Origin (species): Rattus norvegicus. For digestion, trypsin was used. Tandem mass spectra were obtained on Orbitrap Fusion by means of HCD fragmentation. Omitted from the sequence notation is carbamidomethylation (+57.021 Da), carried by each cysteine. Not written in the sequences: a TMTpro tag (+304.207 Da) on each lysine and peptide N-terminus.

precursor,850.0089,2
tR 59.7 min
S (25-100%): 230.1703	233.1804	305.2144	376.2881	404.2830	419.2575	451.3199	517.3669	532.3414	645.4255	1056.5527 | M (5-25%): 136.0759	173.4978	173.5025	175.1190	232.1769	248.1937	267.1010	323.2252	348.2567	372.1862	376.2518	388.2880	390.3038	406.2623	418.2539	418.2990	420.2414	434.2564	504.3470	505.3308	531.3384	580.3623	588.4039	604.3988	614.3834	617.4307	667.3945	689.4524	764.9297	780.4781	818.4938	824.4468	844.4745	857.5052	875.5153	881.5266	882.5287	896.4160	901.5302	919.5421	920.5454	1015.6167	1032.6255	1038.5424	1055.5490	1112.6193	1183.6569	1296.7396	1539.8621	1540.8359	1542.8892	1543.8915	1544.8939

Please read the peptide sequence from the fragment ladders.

For the precursor at m/z 850.0089 in charge state 2+, the neutral mass is 1698.003 Da.

Stepping through the y ions from the C-terminus, beginning from water plus a proton (19.018):
y1 451.3199: +432.3021 = K(+304.21)
y2 580.3623: +129.0424 = E
y3 667.3945: +87.0322 = S
y4 780.4781: +113.0836 = L/I
y5 881.5266: +101.0485 = T
How far from the last y ion to MH+? 817.48 = a gap, not read here

b fragments, read from the N-terminus, starting with one proton (1.007):
b1 404.2830: +403.2757 = V with the terminal +304.21
b2 517.3669: +113.0839 = L/I
b3 588.4039: +71.0370 = A
b4 689.4524: +101.0485 = T
b5 818.4938: +129.0414 = E
b6 919.5421: +101.0483 = T
b7 1032.6255: +113.0834 = L/I
The last b ion falls 648.37 short of MH+ minus water, which corresponds to a gap, not read here

Peptide matched to the spectrum: VLATETLSEK, computed mass 1698.006 Da. The mass differences alone cannot distinguish L from I.

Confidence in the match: 99%
Labelled peaks: 451.3199 -> y1; 580.3623 -> y2; 667.3945 -> y3; 780.4781 -> y4; 881.5266 -> y5; 404.2830 -> b1; 517.3669 -> b2; 588.4039 -> b3; 689.4524 -> b4; 818.4938 -> b5; 919.5421 -> b6; 1032.6255 -> b7; 901.5302 -> b6-H2O; 376.2881 -> a1; 305.2144 -> intact tag
Probably mixed in: NLLPDTEYK, 2+, precursor 850.99. Ions: 532.3414 -> b2; 614.3834 -> y2; 645.4255 -> b3; 844.4745 -> y4; 857.5052 -> b5; 1056.5527 -> y6